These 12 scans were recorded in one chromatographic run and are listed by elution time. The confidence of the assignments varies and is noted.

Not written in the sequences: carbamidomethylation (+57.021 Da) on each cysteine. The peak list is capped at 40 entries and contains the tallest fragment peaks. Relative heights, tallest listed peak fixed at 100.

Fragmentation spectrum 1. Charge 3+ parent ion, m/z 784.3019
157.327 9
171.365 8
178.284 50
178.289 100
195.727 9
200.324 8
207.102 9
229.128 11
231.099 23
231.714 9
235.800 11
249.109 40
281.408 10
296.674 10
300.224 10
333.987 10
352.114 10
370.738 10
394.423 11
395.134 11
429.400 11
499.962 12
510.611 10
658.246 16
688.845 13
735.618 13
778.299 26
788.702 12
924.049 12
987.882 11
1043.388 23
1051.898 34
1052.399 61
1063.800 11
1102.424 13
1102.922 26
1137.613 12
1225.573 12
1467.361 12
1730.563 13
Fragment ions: nothing assigned
Leading candidate: no peptide assigned

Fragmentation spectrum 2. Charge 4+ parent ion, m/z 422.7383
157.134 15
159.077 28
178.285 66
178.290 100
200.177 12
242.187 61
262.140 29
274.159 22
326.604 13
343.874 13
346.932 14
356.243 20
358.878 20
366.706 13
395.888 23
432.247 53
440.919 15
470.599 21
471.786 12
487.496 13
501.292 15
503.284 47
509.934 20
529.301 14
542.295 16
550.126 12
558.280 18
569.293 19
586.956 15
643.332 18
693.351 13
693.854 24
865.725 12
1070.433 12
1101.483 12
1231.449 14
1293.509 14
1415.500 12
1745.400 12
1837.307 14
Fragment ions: nothing assigned
Leading candidate: none found

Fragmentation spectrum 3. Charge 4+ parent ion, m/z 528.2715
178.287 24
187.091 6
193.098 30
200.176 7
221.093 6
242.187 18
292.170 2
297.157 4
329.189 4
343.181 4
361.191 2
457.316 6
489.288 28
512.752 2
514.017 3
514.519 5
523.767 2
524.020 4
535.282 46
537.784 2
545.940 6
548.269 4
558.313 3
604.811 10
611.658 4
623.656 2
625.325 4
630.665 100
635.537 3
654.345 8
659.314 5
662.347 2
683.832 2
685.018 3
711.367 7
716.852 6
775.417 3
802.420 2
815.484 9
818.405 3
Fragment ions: nothing assigned
Leading candidate: none found

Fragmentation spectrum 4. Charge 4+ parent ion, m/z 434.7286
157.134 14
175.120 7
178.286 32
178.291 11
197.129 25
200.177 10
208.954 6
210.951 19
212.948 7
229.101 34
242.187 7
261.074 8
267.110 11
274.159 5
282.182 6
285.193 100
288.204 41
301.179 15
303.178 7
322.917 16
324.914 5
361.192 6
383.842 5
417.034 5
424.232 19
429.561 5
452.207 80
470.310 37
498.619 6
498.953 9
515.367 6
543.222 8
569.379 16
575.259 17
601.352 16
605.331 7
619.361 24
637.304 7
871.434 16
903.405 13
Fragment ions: nothing assigned
Leading candidate: unidentified

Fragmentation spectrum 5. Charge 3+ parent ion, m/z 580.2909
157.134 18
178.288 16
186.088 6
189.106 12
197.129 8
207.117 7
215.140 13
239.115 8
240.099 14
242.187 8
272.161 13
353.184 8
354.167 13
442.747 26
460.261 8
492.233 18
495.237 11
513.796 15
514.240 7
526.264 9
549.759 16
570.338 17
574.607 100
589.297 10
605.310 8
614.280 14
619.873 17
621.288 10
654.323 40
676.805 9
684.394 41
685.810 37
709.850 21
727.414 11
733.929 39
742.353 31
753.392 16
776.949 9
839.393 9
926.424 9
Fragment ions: nothing assigned
Leading candidate: unassigned

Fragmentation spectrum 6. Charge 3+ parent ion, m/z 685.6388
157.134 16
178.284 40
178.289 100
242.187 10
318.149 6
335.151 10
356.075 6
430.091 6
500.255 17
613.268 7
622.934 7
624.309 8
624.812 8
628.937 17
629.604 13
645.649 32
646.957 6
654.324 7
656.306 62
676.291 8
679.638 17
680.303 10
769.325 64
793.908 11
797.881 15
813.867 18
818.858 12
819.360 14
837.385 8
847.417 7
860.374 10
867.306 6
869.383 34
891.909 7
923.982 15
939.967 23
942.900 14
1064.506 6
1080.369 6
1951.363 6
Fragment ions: {"676.291": "y11++", "769.325": "y13++ +GE", "818.858": "y14++ +V", "869.383": "y15++ +T", "942.900": "y16++ +M(ox)", "628.937": "y16+++", "318.149": "b3+ +GLM(ox)", "837.385": "y15-CH4SO++", "860.374": "y15-H2O++", "500.255": "b5-H2O+", "679.638": "p-H2O+++", "819.360": "y14++ iso1"}
Leading candidate: GLM(ox)TVGEM(ox)SSTSLEHCQR
Conf.: fairly confident, 90%
Runners-up: -

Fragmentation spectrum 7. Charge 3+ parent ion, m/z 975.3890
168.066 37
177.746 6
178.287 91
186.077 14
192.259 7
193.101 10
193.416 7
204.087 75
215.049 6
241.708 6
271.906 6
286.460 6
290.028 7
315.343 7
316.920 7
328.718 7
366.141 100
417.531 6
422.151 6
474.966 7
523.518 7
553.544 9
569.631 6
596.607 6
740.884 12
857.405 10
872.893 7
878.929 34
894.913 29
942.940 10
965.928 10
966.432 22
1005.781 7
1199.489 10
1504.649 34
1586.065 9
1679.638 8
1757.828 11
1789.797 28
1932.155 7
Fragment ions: nothing assigned
Leading candidate: not identified

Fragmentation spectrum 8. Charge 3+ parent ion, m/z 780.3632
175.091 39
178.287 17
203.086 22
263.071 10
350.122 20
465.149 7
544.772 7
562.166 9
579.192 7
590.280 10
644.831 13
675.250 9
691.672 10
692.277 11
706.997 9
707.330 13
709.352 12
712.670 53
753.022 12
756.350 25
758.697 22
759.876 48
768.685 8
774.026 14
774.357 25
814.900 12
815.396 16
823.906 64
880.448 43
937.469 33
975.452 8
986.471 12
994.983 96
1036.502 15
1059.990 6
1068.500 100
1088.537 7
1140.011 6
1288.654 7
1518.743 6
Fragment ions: nothing assigned
Leading candidate: no reliable match

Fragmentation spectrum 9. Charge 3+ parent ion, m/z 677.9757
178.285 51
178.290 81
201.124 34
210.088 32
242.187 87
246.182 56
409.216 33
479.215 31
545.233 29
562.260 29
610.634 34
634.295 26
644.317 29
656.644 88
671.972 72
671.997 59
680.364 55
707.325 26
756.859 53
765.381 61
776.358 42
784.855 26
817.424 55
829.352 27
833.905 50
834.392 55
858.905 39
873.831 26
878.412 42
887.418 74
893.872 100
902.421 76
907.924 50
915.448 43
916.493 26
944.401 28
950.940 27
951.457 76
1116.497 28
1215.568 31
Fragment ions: {"246.182": "y2+ +VK", "765.381": "y6+", "951.457": "y7+ +W", "833.905": "y14++", "950.940": "y16++ +SM(ox)", "634.295": "y16+++", "944.401": "b9+", "829.352": "b14++", "893.872": "b15++ +E", "656.644": "p-CH4SO+++", "671.972": "p-H2O+++"}
Leading candidate: MSM(ox)GHEVVGHWFNEEVK
Conf.: fairly confident, 85%
Runners-up: -
Likely interfering peptide: TTGEHEVSFQVHSEVFAK, charge 3, m/z 678.00; its peaks: y6+ 680.364, y7+ 817.424, y8+ 916.493, b10+ 1116.497, b11+ 1215.568

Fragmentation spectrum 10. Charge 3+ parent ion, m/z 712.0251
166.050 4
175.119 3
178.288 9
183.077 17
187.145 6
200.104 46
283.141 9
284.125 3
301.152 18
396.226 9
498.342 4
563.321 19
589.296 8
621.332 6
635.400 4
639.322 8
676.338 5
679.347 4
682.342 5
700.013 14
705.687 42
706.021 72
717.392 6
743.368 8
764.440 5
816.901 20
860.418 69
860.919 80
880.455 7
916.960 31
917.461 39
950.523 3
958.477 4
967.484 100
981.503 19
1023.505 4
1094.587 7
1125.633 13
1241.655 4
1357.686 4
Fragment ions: nothing assigned
Leading candidate: none found
Some peaks fit a peptide that may have been co-isolated: AQTISFEDFITYKGEQGAK, charge 3, m/z 711.69; its peaks: b2+ 200.104, b3+ 301.152, y6+ 589.296, y7+ 717.392, y8+ 880.455, y9+ 981.503, y10+ 1094.587, y11+ 1241.655

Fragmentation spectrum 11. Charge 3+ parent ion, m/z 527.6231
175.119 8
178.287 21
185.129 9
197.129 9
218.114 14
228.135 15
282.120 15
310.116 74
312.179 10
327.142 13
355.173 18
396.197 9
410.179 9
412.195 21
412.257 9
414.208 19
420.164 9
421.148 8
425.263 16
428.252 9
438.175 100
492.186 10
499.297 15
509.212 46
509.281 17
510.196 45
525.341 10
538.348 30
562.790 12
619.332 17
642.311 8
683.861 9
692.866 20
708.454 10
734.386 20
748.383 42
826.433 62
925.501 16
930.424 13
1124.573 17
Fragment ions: nothing assigned
Leading candidate: not identified

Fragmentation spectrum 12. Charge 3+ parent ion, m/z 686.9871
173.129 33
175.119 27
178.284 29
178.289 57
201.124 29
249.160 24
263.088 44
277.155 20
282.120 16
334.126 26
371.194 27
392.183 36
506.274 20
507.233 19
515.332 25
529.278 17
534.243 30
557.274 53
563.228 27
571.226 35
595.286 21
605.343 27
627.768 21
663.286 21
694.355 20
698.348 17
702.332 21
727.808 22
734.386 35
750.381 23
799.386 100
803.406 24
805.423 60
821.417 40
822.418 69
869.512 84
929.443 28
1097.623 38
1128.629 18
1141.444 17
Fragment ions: nothing assigned
Leading candidate: no reliable match

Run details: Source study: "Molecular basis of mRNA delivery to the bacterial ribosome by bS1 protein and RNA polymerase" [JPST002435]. The biological material was derived from Escherichia coli. Whole-cell cross-linking of E. coli, RpoB pull-down, digestion, peptide size-exclusion chromatography fractionation; LC-MS/MS on Orbitrap Fusion Lumos. Recorded for this sample: fraction: peptide SEC fraction 10. Digestion of the proteins employed trypsin. How were the spectra acquired? On Orbitrap Fusion Lumos, using HCD.